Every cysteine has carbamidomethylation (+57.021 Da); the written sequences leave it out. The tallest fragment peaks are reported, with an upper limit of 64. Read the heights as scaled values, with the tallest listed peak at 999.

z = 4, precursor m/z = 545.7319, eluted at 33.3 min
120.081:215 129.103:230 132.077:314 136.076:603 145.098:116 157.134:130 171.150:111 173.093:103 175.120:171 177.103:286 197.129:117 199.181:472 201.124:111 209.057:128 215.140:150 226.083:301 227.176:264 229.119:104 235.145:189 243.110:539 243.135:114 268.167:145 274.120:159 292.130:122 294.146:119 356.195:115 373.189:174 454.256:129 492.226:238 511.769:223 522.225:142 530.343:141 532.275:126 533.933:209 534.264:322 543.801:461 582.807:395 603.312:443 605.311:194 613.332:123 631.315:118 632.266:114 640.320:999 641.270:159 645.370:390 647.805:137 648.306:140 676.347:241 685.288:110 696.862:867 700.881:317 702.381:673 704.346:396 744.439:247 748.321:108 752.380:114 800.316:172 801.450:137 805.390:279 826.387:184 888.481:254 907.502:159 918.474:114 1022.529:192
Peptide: YDTMHGRFDGTVDYDMEK
Reliability: 60%
Alternative assignments: something else, 40%
Precursor neutral mass: 2178.898 Da
Matched peaks: {"imm F": 120.081, "y1-H2O": 129.103, "imm Y": 136.076, "y4": 522.225, "b11-H2O^2": 632.266, "b11^2": 641.270, "y5": 685.288, "b13^2": 748.321, "y6": 800.316}
Likely interfering peptide: NQIDAADYVDLNKR (3+, m/z 545.61): y1 175.120, b2 243.110, b3 356.195, y4 530.343, y5 645.370, y6 744.439, y7 907.502, y8 1022.529

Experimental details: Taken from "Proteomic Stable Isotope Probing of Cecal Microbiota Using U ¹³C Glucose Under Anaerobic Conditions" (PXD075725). Sample conditions: organism: mouse cecal microbiota; treatment: 100% U-13C glucose labelling; medium: deoxygenated M9 medium with 0.3 g/L sodium thioglycolate; setting: anaerobic incubation. Cleavage enzyme: trypsin. Instrument = Orbitrap Fusion Lumos; fragmentation = HCD.